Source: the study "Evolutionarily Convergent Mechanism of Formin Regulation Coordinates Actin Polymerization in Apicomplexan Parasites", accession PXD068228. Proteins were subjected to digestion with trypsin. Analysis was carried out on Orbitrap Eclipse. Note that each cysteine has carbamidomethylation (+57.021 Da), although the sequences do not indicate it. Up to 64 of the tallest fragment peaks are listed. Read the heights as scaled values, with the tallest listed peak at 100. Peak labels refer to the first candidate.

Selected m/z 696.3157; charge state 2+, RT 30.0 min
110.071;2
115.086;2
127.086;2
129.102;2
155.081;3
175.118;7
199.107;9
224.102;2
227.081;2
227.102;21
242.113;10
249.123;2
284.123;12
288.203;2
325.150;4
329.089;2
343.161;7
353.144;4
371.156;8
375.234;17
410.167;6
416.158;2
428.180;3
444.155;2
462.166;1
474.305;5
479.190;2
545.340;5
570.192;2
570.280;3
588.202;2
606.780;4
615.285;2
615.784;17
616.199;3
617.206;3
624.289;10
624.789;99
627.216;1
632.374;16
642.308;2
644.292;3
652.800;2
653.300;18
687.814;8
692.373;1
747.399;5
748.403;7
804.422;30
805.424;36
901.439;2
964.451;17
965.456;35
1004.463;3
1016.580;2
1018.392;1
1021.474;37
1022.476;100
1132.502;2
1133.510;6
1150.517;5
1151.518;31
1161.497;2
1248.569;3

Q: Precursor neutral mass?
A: Using (m/z − 1.00728) × 2, the mass is 1390.617 Da.

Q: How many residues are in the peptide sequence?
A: The peptide has 14 residues.

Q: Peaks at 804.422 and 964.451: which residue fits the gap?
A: The step is 160.029; cysteine (C) with carbamidomethylation has residue mass 160.031 and matches it.

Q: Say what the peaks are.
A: 175.118 = y1, 224.102 = b3-18, 242.113 = b3, 284.123 = GPE internal, 288.203 = y2, 343.161 = a4, 353.144 = b4-18, 371.156 = b4, 375.234 = y3, 410.167 = b5-18, 428.180 = b5, 444.155 = PEGC internal, 474.305 = y4, 545.340 = y5, 570.192 = b6-18, 588.202 = b6, 615.285 = y12-18^2+, 616.199 = PEGCGD internal, 624.289 = y12^2+, 627.216 = b7-18, 632.374 = y6, 644.292 = y13-17^2+, 652.800 = y13^2+, 747.399 = y7, 804.422 = y8, 964.451 = y9, 1021.474 = y10, 1132.502 = y11-18, 1150.517 = y11

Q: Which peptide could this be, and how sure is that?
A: {"SGPEGCGDSAVSLR": "99%"}

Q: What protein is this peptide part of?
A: ubiquitinyl hydrolase 1 (TGME49_246090, A0A125YZJ4), residues 692 to 705.

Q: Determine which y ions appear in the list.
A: y1, y2, y3, y4, y5, y6, y7, y8, y9, y10, y11, y12 and y13.

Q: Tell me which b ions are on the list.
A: b3, b4, b5 and b6.

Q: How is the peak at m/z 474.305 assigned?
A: m/z 474.305 corresponds to y4, i.e. the last 4 residues (VSLR), charge 1+.